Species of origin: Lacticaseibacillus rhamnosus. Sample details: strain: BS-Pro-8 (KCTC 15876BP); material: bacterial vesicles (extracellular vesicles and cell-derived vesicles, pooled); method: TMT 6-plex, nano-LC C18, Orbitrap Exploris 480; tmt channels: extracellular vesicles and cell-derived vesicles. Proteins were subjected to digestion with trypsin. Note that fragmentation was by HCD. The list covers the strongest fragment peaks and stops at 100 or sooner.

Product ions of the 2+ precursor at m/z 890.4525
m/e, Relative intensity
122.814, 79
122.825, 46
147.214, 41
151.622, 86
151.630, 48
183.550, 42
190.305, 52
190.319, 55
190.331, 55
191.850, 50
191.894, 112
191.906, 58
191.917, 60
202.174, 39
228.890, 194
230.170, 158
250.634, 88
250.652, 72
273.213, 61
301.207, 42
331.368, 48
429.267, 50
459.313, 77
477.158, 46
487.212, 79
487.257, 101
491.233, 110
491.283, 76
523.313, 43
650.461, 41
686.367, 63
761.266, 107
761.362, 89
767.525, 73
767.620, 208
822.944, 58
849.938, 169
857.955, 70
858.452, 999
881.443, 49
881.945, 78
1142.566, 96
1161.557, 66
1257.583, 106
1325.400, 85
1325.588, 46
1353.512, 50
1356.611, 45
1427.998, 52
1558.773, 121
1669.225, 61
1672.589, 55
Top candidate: [TMT6plex]-AQQENNLDDM[Oxidation]K[TMT6plex], 0.90
Mods: a TMT 6/10/11-plex tag on the N-terminus, oxidation on M10 and a TMT 6/10/11-plex tag on K11 | Chemical formula: C67[13C]8H124N18[15N]2O27S | Calculated monoisotopic mass: 1778.8875 Da | Backbone bonds with an ion: 5 of 10 | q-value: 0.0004 | Taxon: Lacticaseibacillus rhamnosus | Order not shown by the fragments: Q3-E4, N5-D8, M10-K11
Marked peaks: 858.452 p-64^2+ | 230.170 cleaved tag | 1257.583 b9 | 1142.566 b8 | 881.945 p-17^2+ | 459.313 y2-64 | 686.367 b4 | 273.213 a1 | 429.267 b2 | 881.443 p-18^2+ | 523.313 y2 | 301.207 b1